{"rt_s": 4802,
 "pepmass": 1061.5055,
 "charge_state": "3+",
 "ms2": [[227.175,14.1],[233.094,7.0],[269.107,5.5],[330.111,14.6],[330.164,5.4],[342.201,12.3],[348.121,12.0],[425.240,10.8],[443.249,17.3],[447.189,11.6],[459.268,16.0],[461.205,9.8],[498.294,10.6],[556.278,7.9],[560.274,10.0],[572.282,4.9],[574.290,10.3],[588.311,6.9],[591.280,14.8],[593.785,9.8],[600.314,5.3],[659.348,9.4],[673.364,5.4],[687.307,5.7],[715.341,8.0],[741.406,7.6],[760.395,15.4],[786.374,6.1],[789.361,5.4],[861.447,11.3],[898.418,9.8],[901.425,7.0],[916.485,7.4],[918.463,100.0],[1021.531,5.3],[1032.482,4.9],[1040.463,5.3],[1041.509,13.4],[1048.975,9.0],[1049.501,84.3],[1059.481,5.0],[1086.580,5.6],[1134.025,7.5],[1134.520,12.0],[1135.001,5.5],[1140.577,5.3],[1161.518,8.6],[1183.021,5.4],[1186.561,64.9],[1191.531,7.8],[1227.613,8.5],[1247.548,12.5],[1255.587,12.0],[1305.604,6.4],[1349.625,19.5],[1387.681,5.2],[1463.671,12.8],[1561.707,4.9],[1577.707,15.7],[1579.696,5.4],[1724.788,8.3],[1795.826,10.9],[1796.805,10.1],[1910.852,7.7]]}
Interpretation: LIDTMVKDGLWDAFNNYHMGTTAENVAR - 0.99
Formula: C139H212N38O44S2
Theoretical neutral mass: 3181.4961 Da
Explained intensity: 81%
Cleavages seen: 22 of 27
Peak labels:
918.463 → y9
1049.501 → y10
1186.561 → y11
1349.625 → y12
443.249 → b4
459.268 → y4
1577.707 → y14
760.395 → y7
330.111 → internal DTM-H2O
227.175 → b2
1463.671 → y13
342.201 → b3
348.121 → internal DTM
1134.520 → y20^2+ 13C
1255.587 → y22^2+
447.189 → internal DTMV
861.447 → y8
1795.826 → y16
425.240 → b4-H2O
574.290 → b5
461.205 → internal IDTM
593.785 → y11^2+
898.418 → y16^2+
659.348 → y6
1048.975 → y18^2+
1161.518 → b20^2+
1724.788 → y15
556.278 → b5-H2O
1191.531 → y21^2+
1910.852 → y17
1134.025 → y20^2+
916.485 → b8
901.425 → y9-NH3
233.094 → internal TM
588.311 → y5
1086.580 → b10
269.107 → internal HM
330.164 → internal IDT
1183.021 → y21-NH3^2+
789.361 → y14^2+
673.364 → b6
1040.463 → y18-NH3^2+
1387.681 → b12
1032.482 → y10-NH3

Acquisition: Sample source (organism): Hyphomicrobium sp. MC8b. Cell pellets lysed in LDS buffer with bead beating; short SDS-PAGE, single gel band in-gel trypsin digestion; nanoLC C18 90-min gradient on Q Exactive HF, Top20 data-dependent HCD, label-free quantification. Sample conditions: strain: MC8b; material: cells; medium: mineral minimal medium; time: exponential phase; genome: PRJEB40967. The digestion used trypsin. Instrument: Q Exactive HF.